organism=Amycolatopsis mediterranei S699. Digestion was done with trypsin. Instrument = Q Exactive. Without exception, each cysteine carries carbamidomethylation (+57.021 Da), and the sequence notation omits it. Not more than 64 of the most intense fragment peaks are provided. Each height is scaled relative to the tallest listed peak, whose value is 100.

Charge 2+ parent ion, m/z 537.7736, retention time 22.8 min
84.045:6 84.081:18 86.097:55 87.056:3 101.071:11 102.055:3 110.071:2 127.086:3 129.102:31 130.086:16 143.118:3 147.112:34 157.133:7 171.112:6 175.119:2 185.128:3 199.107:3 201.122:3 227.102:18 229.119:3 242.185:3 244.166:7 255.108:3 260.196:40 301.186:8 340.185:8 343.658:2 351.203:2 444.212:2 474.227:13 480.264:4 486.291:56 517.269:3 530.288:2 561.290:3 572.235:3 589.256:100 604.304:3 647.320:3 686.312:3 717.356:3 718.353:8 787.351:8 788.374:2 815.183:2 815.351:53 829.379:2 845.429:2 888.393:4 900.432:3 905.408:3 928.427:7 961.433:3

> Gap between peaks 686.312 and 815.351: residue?
They sit 129.039 apart, and that matches glutamate (E) (residue mass 129.043).

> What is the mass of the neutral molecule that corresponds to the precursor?
Neutral mass: 1073.533 Da; formula: (m/z − 1.00728) × 2.

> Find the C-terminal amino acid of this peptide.
Residue: lysine (K).

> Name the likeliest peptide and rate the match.
DRTTDPEIK (confident)

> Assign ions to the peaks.
ion	m/z
y1 +K	147.112
y2 +I	260.196
y4 +PE	486.291
y8^2	480.264
b4	474.227
b5 +D	589.256
b6 +P	686.312
b6^2	343.658
b7 +E	815.351
b8 +I	928.427
y1-18	129.102
y1-17	130.086
y2-18	242.185
b2-17	255.108
b5-17	572.235
a7	787.351
PE-28 internal	199.107
PE internal	227.102
PEI internal	340.185
Imm-E-18	84.045
Imm-K-17	84.081
Imm-L/I	86.097
Imm-E	102.055

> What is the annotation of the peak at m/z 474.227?
m/z 474.227 is identified as b4, representing the first 4 residues (DRTT), charge 1+.

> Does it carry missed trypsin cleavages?
Cleavage was missed after R2, for a total of 1.

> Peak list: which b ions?
b4, b5, b6, b7 and b8.

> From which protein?
DUF305 domain-containing protein (RAM_40060, A0A9R0UCX0), residues 83 to 91.